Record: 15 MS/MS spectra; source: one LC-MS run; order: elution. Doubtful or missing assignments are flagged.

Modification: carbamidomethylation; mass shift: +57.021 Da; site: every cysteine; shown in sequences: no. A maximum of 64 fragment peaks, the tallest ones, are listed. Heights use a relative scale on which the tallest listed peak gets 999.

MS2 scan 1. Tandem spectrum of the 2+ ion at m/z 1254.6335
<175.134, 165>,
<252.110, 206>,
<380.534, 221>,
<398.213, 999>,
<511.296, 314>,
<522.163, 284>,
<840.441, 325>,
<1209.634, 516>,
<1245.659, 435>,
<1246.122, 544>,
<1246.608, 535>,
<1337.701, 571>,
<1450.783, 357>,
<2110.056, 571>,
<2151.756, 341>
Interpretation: ANEATQENQALKQEIQEALHNK isolated at M+1 (tentative)
Fragment ions: int. HN 252.11; y3 398.21; y4 511.30; y10 1209.63; y11 1337.70; y12 1450.78; b19 2110.06

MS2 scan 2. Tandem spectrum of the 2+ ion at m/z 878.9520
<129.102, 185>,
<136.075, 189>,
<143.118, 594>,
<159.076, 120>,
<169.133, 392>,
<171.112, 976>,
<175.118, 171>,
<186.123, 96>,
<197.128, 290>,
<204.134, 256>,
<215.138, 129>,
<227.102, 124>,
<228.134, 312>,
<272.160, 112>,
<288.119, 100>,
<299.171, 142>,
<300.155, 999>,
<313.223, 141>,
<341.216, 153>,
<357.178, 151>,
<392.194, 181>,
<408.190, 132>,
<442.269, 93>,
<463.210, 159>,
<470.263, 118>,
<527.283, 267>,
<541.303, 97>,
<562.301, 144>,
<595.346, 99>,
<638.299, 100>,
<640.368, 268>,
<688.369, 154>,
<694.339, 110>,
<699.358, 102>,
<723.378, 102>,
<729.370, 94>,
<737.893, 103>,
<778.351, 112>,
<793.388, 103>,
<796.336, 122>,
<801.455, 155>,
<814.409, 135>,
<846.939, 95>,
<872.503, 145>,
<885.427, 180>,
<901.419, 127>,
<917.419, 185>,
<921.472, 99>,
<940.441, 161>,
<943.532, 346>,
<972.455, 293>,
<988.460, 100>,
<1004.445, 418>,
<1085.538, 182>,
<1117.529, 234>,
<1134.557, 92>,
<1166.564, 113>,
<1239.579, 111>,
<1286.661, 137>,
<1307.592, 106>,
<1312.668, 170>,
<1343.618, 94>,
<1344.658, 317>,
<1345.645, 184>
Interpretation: AVELGGLISGEH(ox)GIGM(ox)GK (fair)
Fragment ions: y1-H2O 129.10; a2 143.12; b2 171.11; y2-H2O 186.12; y2 204.13; int. LGG 228.13; a3 272.16; b3 300.16; int. LGGL 341.22; int. ELGG 357.18; y4 408.19; a5 442.27; b5 470.26; b6 527.28; b7 640.37; y15++ 729.37; y9 917.42; y10-CH4SO 940.44; y10 1004.45; y11 1117.53; y14 1344.66

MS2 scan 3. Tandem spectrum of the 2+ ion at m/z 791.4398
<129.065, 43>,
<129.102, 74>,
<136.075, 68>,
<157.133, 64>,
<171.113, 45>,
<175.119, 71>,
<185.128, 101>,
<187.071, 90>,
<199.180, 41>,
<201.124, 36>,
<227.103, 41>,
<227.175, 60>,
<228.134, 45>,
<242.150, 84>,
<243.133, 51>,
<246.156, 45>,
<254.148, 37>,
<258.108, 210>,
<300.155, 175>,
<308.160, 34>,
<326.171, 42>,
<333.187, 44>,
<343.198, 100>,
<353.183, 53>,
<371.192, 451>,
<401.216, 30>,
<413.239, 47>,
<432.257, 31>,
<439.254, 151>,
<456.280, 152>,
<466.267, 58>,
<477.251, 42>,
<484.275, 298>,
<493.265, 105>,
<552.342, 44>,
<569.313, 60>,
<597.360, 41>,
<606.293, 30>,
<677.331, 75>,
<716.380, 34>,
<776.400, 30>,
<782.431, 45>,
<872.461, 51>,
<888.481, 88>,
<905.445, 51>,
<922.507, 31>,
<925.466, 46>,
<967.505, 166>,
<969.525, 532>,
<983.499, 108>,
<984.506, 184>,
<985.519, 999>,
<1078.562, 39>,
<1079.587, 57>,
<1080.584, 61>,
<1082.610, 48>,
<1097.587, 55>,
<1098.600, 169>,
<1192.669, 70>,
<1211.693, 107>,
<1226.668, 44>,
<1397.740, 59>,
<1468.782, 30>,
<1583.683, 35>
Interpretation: IAGELLP(ox)GVFHVSAR (fair)
Fragment ions: int. AG 129.07; a2 157.13; y1 175.12; b2 185.13; int. GE 187.07; int. LL-CO 199.18; int. LL 227.18; b3 242.15; int. EL 243.13; y2 246.16; int. AGE 258.11; int. GEL 300.16; y3 333.19; a4 343.20; b4-H2O 353.18; b4 371.19; int. GELL 413.24; y4 432.26; a5 456.28; b5-H2O 466.27; b5 484.28; y9++ 493.27; y5 569.31; b6 597.36; y6 716.38; prec-H2O++ 782.43; y8 872.46; y9-H2O 967.51; y9 985.52; y10-H2O 1080.58; y10 1098.60; y11 1211.69; y13 1397.74; y14 1468.78

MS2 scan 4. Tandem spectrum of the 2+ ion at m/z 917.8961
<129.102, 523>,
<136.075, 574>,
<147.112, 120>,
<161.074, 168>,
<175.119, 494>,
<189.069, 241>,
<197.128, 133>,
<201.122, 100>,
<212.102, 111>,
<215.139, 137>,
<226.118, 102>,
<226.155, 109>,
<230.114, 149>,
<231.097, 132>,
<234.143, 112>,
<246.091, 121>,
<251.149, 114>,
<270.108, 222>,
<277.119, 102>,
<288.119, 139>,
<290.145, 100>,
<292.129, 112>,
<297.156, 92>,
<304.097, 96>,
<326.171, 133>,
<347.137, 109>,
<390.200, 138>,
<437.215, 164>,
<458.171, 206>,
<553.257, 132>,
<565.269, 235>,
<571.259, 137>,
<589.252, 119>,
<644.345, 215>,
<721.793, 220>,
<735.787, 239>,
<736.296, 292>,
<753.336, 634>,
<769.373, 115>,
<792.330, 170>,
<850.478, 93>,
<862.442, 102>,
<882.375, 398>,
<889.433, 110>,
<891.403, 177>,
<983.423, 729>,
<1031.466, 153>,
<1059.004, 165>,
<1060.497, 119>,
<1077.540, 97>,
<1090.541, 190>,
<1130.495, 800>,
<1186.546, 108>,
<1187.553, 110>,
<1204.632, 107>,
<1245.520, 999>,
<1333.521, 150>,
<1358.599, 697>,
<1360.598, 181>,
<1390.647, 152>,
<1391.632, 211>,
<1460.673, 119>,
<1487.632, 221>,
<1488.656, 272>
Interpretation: GMGTELDFTEGMQFDR isolated at M+1 (firm)
Molecular formula: C77H116N20O28S2
Theoretical neutral mass: 1832.7709 Da
Matched intensity: 50%
Bonds covered: 13 of 15
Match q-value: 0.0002
Residues whose order the peaks leave open: G1-M2, G11-M12
Fragment ions: a2 161.07; y1 175.12; b2 189.07; int. TE 231.10; b3 246.09; int. GTE-H2O 270.11; int. GTE 288.12; y2 290.15; b4 347.14; y3 437.22; b5-H2O 458.17; y4 565.27; b6-H2O 571.26; y6 753.34; y7 882.38; y8 983.42; y9 1130.50; y10 1245.52; y11 1358.60; y12 1487.63

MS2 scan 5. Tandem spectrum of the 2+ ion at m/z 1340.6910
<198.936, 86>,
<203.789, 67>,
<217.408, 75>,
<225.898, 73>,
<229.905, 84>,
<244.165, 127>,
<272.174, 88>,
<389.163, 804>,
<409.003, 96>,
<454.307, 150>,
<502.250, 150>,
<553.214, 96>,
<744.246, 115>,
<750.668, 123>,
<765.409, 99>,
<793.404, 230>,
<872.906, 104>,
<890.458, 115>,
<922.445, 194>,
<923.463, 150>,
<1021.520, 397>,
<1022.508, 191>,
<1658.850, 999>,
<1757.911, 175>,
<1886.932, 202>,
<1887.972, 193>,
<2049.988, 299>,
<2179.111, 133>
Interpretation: AMWIKYEVPDITFEDMQKPLPK isolated at M+1 (good)
Molecular formula: C125H191N27O34S2
Theoretical neutral mass: 2678.3488 Da
Matched intensity: 68%
Bonds covered: 8 of 21
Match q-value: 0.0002
Residues whose order the peaks leave open: A1-W3, P9-K18, P19-L20, P21-K22
Fragment ions: y2 244.17; b3 389.16; y4 454.31; b4 502.25; a6 765.41; b6 793.40; b7 922.45; b8 1021.52; y14 1658.85; y15 1757.91; y16 1886.93; y17 2049.99

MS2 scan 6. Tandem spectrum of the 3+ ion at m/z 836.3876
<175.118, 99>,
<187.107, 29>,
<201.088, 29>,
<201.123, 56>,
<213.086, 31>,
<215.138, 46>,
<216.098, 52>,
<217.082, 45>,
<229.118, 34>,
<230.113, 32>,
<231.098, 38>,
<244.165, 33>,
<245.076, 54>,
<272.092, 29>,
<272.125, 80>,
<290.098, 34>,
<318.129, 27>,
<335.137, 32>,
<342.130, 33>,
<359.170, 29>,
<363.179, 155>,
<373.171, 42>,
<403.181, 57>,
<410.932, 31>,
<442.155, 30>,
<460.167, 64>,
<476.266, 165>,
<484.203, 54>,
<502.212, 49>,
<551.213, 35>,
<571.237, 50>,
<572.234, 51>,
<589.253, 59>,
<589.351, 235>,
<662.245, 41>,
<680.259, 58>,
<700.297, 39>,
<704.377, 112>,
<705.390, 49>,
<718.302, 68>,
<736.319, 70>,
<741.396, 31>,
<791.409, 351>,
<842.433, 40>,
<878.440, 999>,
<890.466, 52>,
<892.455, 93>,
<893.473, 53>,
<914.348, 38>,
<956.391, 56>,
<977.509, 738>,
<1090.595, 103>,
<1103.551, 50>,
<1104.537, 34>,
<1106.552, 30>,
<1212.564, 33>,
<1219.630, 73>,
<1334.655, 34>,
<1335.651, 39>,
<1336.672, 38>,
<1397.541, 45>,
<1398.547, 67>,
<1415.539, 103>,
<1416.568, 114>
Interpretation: AAETESFGYNTDEIVSSDIIGMR isolated at M+2 (good)
Molecular formula: C106H165N27O41S
Theoretical neutral mass: 2504.1377 Da
Matched intensity: 80%
Bonds covered: 17 of 22
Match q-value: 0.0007
Residues whose order the peaks leave open: A1-E3, G8-Y9, N10-T11, G21-M22
Fragment ions: y1 175.12; int. VS 187.11; int. AE 201.09; int. DI-CO 201.12; int. ET-H2O 213.09; int. NT 216.10; int. ES 217.08; int. DI 229.12; int. ET 231.10; int. DE 245.08; b3 272.13; int. SSD 290.10; int. TES 318.13; int. GYN 335.14; y3 363.18; b4 373.17; int. SSDI 403.18; int. NTDE 460.17; y4 476.27; b5-H2O 484.20; b5 502.21; b6-H2O 571.24; b6 589.25; y5 589.35; y6 704.38; b7-H2O 718.30; b7 736.32; y7 791.41; y8 878.44; b9 956.39; y9 977.51; y10 1090.60; y11 1219.63; y12 1334.66; y12 M+1 1335.65; b13-H2O 1397.54; b13-NH3 1398.55; b13 1415.54

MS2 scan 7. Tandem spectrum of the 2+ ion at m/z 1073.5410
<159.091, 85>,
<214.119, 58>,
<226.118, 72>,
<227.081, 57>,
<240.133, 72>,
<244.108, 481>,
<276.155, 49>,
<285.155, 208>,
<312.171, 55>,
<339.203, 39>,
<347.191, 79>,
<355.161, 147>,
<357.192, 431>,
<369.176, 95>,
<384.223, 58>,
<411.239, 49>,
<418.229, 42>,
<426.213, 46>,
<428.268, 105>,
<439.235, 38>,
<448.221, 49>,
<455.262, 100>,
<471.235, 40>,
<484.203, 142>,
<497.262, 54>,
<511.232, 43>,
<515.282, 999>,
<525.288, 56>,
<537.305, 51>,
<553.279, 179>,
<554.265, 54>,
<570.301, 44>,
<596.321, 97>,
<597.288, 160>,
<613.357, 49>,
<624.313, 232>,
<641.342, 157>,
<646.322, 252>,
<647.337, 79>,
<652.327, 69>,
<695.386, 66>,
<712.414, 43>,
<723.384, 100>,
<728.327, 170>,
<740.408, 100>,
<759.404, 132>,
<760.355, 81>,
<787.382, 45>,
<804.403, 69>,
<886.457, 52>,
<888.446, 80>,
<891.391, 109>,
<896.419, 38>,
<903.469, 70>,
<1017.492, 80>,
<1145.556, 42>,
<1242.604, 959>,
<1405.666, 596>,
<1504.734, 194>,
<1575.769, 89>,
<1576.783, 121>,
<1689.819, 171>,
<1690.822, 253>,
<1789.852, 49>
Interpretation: WGLVNAVYPQEELMPAAEK isolated at M+1 (firm)
Molecular formula: C98H149N23O29S
Theoretical neutral mass: 2144.0612 Da
Matched intensity: 82%
Bonds covered: 16 of 18
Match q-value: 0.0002
Residues whose order the peaks leave open: W1-G2, E18-K19
Fragment ions: imm W 159.09; int. VN 214.12; int. PQ 226.12; int. PAA 240.13; b2 244.11; y2 276.16; int. VNA 285.16; y3 347.19; int. PQE 355.16; b3 357.19; int. PAAE 369.18; int. GLVN 384.22; y4 418.23; int. NAVY 448.22; int. PQEE 484.20; y5 515.28; b5-NH3 553.28; b5 570.30; int. PQEEL 597.29; b6-NH3 624.31; b6 641.34; y6 646.32; a7 712.41; b7-NH3 723.38; int. PQEELM 728.33; b7 740.41; y7 759.40; y8 888.45; b8 903.47; y9 1017.49; y10 1145.56; y11 1242.60; y12 1405.67; y13 1504.73; y14 1575.77; y14 M+1 1576.78; y15 1689.82; y15 M+1 1690.82

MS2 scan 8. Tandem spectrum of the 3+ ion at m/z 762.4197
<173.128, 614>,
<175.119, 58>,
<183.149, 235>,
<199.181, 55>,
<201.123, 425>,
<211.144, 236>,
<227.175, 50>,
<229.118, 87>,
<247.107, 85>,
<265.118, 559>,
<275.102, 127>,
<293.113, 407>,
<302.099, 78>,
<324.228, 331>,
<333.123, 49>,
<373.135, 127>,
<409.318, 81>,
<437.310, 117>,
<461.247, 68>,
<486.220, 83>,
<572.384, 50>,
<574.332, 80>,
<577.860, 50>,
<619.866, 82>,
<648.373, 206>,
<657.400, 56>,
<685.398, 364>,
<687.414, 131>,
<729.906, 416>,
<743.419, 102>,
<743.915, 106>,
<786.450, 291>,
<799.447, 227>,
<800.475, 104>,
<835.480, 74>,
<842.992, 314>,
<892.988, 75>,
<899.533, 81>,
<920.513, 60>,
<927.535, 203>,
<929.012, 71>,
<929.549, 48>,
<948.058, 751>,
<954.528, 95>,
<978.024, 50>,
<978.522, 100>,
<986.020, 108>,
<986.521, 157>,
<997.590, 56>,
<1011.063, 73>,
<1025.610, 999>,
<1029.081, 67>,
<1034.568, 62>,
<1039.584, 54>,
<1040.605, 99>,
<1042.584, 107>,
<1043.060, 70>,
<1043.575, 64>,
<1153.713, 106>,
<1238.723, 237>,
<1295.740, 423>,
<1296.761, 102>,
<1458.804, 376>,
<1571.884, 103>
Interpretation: SLIDADAINAM(ox)KPGAILINTAR isolated at M+1 (firm)
Molecular formula: C98H170N28O32S
Theoretical neutral mass: 2283.2257 Da
Matched intensity: 30%
Bonds covered: 11 of 21
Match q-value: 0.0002
Residues whose order the peaks leave open: S1-L2, D4-A5, A7-I8, N9-M11, P13-I16, N19-A21
Fragment ions: a2 173.13; y1 175.12; b2 201.12; int. DAD 302.10; int. NAM(ox) 333.12; int. DADA 373.14; y4 461.25; y5 574.33; y6 687.41; y14++ 743.42; y14++ M+1 743.92; y16++ 835.48; y17++ 892.99; y19++ 986.02; y19++ M+1 986.52; y10 1025.61; y11 1153.71

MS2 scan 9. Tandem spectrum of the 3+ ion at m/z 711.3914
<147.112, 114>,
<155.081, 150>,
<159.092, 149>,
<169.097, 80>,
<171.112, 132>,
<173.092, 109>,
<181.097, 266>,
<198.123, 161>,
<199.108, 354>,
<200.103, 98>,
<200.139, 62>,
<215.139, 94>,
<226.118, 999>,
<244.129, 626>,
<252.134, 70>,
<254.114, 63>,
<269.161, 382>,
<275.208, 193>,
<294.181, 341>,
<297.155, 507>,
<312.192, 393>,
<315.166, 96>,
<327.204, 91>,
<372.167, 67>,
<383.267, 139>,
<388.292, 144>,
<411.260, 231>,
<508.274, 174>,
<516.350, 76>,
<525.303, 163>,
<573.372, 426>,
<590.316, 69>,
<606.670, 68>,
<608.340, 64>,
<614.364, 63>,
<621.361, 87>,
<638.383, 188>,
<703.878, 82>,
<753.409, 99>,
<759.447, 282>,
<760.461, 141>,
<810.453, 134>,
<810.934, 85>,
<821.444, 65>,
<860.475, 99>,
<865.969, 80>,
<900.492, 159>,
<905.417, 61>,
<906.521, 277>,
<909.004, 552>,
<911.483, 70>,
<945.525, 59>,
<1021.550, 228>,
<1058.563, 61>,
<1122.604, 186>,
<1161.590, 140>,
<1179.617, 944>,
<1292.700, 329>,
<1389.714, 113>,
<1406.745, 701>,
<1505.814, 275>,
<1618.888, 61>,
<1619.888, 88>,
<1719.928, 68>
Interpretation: AATAPTLVNLGTDFWGQIKK isolated at M+1 (firm)
Molecular formula: C98H155N25O28
Theoretical neutral mass: 2130.1473 Da
Matched intensity: 83%
Bonds covered: 17 of 19
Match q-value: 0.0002
Residues whose order the peaks leave open: A1-T3
Fragment ions: y1 147.11; int. AT-H2O 155.08; imm W 159.09; int. AP 169.10; int. LG 171.11; int. AT 173.09; int. PT-H2O 181.10; int. PT 199.11; int. TL 215.14; b3-H2O 226.12; b3 244.13; y2 275.21; int. PTL-H2O 294.18; b4-H2O 297.16; int. PTL 312.19; b4 315.17; int. LVN 327.20; int. WGQ 372.17; y3 388.29; int. PTLV 411.26; y4 516.35; int. PTLVN 525.30; y5 573.37; y10++ 590.32; b7-H2O 608.34; int. PTLVNL 638.38; y12++ 703.88; y13++ 753.41; y6 759.45; b9-H2O 821.44; y15++ 860.48; y16-NH3++ 900.49; y7 906.52; y16++ 909.00; y8 1021.55; y9 1122.60; y10 1179.62; y11 1292.70; y12-NH3 1389.71; y12 1406.75; y13 1505.81; y14 1618.89; y14 M+1 1619.89; y15 1719.93

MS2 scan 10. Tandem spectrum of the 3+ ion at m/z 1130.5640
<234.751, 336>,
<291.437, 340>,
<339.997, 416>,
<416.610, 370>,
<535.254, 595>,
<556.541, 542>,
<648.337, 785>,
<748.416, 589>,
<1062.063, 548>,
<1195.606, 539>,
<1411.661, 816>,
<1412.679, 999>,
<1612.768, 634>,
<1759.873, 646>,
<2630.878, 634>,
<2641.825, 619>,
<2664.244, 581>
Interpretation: MKVGVIGAGTM(ox)GAGIAQAFAQTDGYEVVLCDIK isolated at M+3 (speculative); else M(ox)KVGVIGAGTMGAGIAQAFAQTDGYEVVLCDIK isolated at M+3 (speculative); else M(ox)KVGVIGAGTMGAGIAQ(deam)AFAQTDGYEVVLCDIK isolated at M+2 (speculative); else M(ox)KVGVIGAGTMGAGIAQAFAQ(deam)TDGYEVVLCDIK isolated at M+2 (speculative)
Fragment ions, assuming the first: y4 535.25; y5 648.34; y10 1195.61; y12 1411.66; b19-NH3 1759.87

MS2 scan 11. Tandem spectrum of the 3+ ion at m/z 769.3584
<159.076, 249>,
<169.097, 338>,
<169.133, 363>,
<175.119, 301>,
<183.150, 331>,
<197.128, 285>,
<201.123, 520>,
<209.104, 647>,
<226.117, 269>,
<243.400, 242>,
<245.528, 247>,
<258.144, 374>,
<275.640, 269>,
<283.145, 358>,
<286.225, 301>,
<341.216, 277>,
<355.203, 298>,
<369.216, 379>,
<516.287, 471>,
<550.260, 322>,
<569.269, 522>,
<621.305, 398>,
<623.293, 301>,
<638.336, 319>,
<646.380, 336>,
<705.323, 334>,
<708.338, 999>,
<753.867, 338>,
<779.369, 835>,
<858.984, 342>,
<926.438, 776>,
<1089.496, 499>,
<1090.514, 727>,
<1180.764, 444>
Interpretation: FYDGFVFGSPVYFASASGQMK isolated at M+1 (good)
Molecular formula: C110H149N23O30S
Theoretical neutral mass: 2304.0561 Da
Matched intensity: 32%
Bonds covered: 6 of 20
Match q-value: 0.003
Residues whose order the peaks leave open: F1-V11, S17-K21
Fragment ions: y5++ 275.64; a2 283.15; y5 550.26; y6 621.31; y7 708.34; y8 779.37; y9 926.44; y10 1089.50

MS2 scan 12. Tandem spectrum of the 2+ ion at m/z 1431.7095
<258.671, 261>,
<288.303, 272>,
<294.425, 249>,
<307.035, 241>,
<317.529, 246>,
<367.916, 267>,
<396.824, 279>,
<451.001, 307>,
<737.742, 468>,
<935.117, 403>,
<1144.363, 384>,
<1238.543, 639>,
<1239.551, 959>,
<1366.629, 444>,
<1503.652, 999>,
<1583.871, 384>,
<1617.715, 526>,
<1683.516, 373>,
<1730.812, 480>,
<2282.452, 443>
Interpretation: ALQTDYVDLLLIHQPFGDYYGTYR isolated at M+1 (tentative)
Fragment ions: y10 1238.54; y10 M+1 1239.55; y11 1366.63; y12 1503.65

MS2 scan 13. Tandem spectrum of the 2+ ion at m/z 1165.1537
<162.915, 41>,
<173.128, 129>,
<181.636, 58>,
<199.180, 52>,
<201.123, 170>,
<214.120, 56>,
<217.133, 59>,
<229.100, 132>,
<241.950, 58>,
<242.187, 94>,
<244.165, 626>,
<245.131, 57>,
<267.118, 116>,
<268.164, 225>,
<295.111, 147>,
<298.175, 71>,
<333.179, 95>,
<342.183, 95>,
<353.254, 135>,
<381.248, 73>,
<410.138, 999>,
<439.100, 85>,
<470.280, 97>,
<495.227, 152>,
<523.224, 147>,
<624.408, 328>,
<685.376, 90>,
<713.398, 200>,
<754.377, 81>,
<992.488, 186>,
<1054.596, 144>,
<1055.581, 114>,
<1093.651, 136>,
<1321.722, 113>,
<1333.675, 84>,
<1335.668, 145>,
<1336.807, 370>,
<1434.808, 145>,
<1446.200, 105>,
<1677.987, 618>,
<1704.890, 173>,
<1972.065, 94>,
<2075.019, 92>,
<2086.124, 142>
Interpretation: MYDLKPMLPFVGGGVVPGLIPK isolated at M+1 (good)
Molecular formula: C111H178N24O26S2
Theoretical neutral mass: 2327.2786 Da
Matched intensity: 68%
Bonds covered: 9 of 21
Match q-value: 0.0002
Residues whose order the peaks leave open: M1-Y2, P6-L8, P9-V11, G12-V16, P17-L19, P21-K22
Fragment ions: int. VGG 214.12; int. PM 229.10; int. LK 242.19; y2 244.17; int. ML 245.13; a2 267.12; int. PGL 268.16; b2 295.11; int. PML 342.18; int. PGLI 381.25; b3 410.14; int. LKPM 470.28; a4 495.23; b4 523.22; y6 624.41; int. PMLPFV 685.38; b8 992.49; b11 1335.67; y14 1336.81; y17 1677.99; b16 1704.89; b19 1972.07

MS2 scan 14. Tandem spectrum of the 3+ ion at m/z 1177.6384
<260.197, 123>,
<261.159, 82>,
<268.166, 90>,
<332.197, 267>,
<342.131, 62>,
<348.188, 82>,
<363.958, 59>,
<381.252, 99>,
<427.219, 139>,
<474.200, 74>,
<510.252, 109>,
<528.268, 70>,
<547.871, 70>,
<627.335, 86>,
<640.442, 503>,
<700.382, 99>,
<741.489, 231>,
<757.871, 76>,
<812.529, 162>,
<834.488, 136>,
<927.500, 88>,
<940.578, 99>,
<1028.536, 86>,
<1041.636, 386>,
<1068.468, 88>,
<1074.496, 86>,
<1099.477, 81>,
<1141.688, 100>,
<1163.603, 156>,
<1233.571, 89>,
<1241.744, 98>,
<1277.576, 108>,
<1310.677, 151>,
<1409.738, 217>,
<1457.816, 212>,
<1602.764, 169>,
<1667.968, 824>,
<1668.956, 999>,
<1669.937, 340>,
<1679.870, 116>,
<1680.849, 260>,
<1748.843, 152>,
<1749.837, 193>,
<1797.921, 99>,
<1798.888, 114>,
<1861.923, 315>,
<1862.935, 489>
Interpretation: AFLLASWPTHM(ox)TGTAFIPLTDTVTQATPLGILK isolated at M+2 (tentative); else AFLLASW(ox)PTHMTGTAFIPLTDTVTQATPLGILK isolated at M+2 (speculative); else AFLLASWPTH(ox)MTGTAFIPLTDTVTQATPLGILK isolated at M+2 (speculative); else AFLLASWP(ox)THMTGTAFIPLTDTVTQATPLGILK isolated at M+2 (speculative)
The peaks do not settle the modification site.
Fragment ions, assuming the first: y2 260.20; int. FL 261.16; int. PLG 268.17; b3 332.20; int. PLGI 381.25; int. PLTD 427.22; int. PLTDT 528.27; int. PLTDTV 627.34; y6 640.44; y7 741.49; y8 812.53; y16++ 834.49; y9 940.58; y10 1041.64; y12 1241.74; y14 1457.82; y16 1667.97; b16 1748.84; b16 M+1 1749.84; b17-CH4SO 1797.92; b17 1861.92; b17 M+1 1862.94

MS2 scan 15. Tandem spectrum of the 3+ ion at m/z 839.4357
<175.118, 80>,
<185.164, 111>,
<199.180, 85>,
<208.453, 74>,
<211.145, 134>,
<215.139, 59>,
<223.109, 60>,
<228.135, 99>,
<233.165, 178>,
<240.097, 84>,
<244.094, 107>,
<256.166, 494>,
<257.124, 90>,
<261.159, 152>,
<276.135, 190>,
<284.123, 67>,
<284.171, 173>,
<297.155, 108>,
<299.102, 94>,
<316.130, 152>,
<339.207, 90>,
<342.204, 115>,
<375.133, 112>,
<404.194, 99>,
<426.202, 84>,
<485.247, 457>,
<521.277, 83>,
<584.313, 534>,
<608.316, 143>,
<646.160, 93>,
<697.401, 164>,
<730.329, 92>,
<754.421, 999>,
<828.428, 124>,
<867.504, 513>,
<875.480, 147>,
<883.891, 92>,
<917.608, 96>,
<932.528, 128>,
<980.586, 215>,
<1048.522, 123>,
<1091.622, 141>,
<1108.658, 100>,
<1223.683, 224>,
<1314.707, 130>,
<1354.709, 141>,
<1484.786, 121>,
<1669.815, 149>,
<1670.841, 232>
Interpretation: AALFQQSVWEMDQLLGIVGGSHK isolated at M+2 (good)
Molecular formula: C113H176N30O33S
Theoretical neutral mass: 2513.2737 Da
Matched intensity: 66%
Bonds covered: 12 of 22
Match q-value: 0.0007
Residues whose order the peaks leave open: A1-L3, F4-V8, W9-E10, G19-S21, H22-K23
Fragment ions: int. LF-CO 233.17; int. DQ 244.09; b3 256.17; int. QQ 257.12; int. LF 261.16; int. FQ 276.14; y2 284.17; int. WE 316.13; int. MDQ 375.13; int. FQQ 404.19; y5 485.25; y6 584.31; y7 697.40; y8 754.42; b8-NH3 828.43; y9 867.50; y10 980.59; y11-NH3 1091.62; y11 1108.66; y12 1223.68; y13 1354.71; y15 1669.82

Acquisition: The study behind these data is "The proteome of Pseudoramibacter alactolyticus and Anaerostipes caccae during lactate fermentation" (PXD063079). The study's record names Anaerostipes caccae and Pseudoramibacter alactolyticus. Conditions of this sample: material: cells; time: mid-exponential phase. Proteins were subjected to digestion with trypsin. Mass spectrometer: Q Exactive. Fragmentation method: HCD.